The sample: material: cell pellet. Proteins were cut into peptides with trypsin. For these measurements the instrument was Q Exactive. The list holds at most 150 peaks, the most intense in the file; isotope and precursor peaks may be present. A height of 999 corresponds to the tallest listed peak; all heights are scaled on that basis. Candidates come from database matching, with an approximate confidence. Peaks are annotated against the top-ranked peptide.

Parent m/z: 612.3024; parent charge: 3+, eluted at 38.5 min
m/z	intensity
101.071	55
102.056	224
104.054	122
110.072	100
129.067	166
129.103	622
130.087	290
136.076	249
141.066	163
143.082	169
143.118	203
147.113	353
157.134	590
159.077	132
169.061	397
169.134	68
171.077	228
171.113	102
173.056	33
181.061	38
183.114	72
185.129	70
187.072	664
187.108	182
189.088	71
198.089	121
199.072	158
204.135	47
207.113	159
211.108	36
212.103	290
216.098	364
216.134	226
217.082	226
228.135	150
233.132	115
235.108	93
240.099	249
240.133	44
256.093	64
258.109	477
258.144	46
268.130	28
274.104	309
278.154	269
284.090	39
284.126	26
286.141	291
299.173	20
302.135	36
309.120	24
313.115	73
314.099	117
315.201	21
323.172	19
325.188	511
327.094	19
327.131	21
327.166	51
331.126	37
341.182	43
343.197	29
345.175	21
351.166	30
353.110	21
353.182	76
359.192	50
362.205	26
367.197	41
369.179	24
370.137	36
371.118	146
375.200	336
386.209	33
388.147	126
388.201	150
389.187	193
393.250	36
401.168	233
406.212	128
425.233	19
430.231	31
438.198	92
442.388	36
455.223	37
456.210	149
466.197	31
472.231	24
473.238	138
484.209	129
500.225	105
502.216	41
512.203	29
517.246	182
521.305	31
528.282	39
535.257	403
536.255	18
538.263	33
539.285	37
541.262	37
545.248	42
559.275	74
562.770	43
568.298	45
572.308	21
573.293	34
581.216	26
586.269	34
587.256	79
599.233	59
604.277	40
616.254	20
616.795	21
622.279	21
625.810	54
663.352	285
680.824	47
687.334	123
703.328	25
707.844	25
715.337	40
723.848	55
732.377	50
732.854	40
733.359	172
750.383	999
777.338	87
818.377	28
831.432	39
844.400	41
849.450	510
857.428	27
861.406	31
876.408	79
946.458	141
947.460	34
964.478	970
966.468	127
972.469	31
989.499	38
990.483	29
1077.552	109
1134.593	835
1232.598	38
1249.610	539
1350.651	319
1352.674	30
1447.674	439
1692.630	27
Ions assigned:
y1 +K: 147.113
y2 +M: 278.154
y3 +Q: 406.212
y4 +E: 535.257
y4²⁺: 268.130
y5 +K: 663.352
y6 +S: 750.383
y7 +V: 849.450
y7²⁺: 425.233
y8 +D: 964.478
y9 +L: 1077.552
y9²⁺: 539.285
y10 +G: 1134.593
y11 +D: 1249.610
y12 +T: 1350.651
y13²⁺ +N: 732.854
b2 +EG: 187.072
b3 +A: 258.109
b14²⁺: 715.337
y1-H2O: 129.103
y1-NH3: 130.087
y3-H2O: 388.201
y3-NH3: 389.187
y4-H2O: 517.246
y5-H2O²⁺: 323.172
y6-H2O: 732.377
y6-NH3: 733.359
y7-H2O: 831.432
y8-H2O: 946.458
y10-NH3²⁺: 559.275
y11-NH3: 1232.598
y11-NH3²⁺: 616.795
y13-NH3: 1447.674
y13-H2O²⁺: 723.848
b2-H2O: 169.061
b3-H2O: 240.099
b4-H2O: 353.182
a1: 102.056
a2: 159.077
int. GA: 129.067
int. GL-CO: 143.118
int. AI-CO: 157.134
int. GL: 171.113
int. DG: 173.056
int. AI: 185.129
int. VS: 187.108
int. TD-CO: 189.088
int. NT-H2O: 198.089
int. TD-H2O: 199.072
int. NT: 216.098
int. SK: 216.134
int. TD: 217.082
int. IN: 228.135
int. KE-H2O: 240.133
int. TDG-H2O: 256.093
int. KE: 258.144
int. TDG: 274.104
int. DVS-H2O: 284.126
int. DGL: 286.141
int. AIN: 299.173
int. DVS: 302.135
int. NTD-H2O: 313.115
int. VSK: 315.201
int. SKE-H2O: 327.166
int. NTD: 331.126
int. SKE: 345.175
int. NTDG: 388.147
int. DGLD: 401.168
int. DVSK: 430.231
int. SKEQ: 473.238
imm Q: 101.071
imm M: 104.054
y4 13C: 536.255
y8-H2O 13C: 947.460
Likeliest peptide: EGAINTDGLDVSKEQMK - high
Modified residues: none | Chemical formula: C75H127N21O30S | Precursor mass error: +4.1 ppm | Explained intensity: 73% | Source protein: Phosphoenolpyruvate carboxykinase [GTP] (pckG, A0A0B7H049) | Protein positions: 545-561 | Stretches of unproven order: E1-G2